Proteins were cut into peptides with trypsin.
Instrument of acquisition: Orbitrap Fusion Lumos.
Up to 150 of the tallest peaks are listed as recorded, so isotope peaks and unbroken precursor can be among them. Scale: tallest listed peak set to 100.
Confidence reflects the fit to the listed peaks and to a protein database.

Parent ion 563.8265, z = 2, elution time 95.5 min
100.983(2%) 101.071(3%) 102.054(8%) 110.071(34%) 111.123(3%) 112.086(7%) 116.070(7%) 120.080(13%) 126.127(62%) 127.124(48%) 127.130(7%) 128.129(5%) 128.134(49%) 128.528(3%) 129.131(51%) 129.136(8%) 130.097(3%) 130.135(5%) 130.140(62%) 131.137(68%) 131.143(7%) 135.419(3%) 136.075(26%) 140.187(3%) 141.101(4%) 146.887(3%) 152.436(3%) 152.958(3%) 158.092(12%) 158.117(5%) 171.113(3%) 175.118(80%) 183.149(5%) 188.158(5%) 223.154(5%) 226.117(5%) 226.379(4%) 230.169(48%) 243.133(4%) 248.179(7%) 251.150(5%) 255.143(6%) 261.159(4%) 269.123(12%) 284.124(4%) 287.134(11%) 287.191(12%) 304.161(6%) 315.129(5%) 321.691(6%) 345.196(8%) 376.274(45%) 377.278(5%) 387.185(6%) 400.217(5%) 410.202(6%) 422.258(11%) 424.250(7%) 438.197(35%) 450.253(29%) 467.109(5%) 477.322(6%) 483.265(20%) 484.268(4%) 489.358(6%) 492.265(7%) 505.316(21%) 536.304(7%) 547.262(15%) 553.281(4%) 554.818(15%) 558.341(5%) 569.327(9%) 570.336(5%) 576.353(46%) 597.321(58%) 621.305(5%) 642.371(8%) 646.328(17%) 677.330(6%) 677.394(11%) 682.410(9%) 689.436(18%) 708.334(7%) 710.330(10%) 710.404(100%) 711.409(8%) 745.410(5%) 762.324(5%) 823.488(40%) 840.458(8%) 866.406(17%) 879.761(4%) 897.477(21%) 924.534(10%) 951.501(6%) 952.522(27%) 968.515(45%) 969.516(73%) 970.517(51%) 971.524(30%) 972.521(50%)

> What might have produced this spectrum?
[TMT6plex]-GYFLIER
Estimated confidence: very high, 99%

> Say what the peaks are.
  710.40 b4
  175.12 y1
  131.14 reporter ion
  130.14 reporter ion
  126.13 reporter ion
  597.32 b3
  129.13 reporter ion
  128.13 reporter ion
  127.12 reporter ion
  230.17 cleaved tag
  823.49 b5
  450.25 b2
  952.52 b6
  136.08 immonium Y
  554.82 parent-H2O++
  120.08 immonium F
  158.09 y1-NH3
  287.19 b1
  287.13 y2-NH3
  677.39 y5
  422.26 a2
  924.53 a6
  682.41 a4
  569.33 a3
  102.05 immonium E
  711.41 b4 isotope
  840.46 y6
  129.14 reporter ion
  131.14 reporter ion
  112.09 immonium R-NH3
  127.13 reporter ion
  304.16 y2
  400.22 y3-NH3
  128.13 reporter ion
  130.14 reporter ion